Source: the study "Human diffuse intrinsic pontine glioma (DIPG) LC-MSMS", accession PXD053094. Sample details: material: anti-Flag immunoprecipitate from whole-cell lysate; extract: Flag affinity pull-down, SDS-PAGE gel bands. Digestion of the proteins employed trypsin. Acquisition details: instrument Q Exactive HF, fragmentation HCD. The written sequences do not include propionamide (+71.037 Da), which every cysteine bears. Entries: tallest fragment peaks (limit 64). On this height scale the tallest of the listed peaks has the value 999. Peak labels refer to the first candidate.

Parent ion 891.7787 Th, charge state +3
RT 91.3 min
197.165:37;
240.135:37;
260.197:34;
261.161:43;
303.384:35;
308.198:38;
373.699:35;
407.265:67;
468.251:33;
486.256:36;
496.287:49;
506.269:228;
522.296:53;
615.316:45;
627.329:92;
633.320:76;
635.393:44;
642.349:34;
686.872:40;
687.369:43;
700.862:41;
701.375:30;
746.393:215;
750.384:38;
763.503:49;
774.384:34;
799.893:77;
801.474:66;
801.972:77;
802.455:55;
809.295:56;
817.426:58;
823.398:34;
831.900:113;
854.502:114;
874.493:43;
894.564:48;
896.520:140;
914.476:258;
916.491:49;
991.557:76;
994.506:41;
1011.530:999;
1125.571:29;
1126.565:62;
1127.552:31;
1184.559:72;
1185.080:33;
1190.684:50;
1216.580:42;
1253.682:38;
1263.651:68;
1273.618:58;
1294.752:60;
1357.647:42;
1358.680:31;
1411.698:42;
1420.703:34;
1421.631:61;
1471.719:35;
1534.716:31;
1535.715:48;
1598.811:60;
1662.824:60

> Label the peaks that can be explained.
m/z 746.393: y6
m/z 373.699: y6^2
m/z 817.426: y7 +A
m/z 914.476: y8 +P
m/z 1011.530: y9 +P
m/z 506.269: y9^2
m/z 1126.565: y10 +D
m/z 1535.715: y13 +DFM(+15.99)
m/z 1216.580: y21^2
m/z 642.349: b6
m/z 854.502: b8 +LV
m/z 991.557: b9 +H
m/z 496.287: b9^2
m/z 627.329: b11^2 +FD
m/z 700.862: b12^2 +F
m/z 774.384: b13^2 +M(+15.99)
m/z 831.900: b14^2 +D
m/z 1184.559: b21^2
m/z 994.506: y9-NH3
m/z 823.398: b14-NH3^2

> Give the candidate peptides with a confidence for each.
1. KLGIDDLVHFDFM(+15.99)DPPAPETLMR: 0.99

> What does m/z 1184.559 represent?
At m/z 1184.559 the ion is b21^2, which denotes the first 21 residues (KLGIDDLVHFDFMDPPAPETL), charge 2+.

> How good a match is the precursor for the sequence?
The error is +6.1 ppm, given a calculated m/z of 891.7732.

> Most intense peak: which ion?
Ion y9 is the peak at m/z 1011.530: the last 9 residues (PPAPETLMR), charge 1+.

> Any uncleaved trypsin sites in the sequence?
1 left uncut: after K1.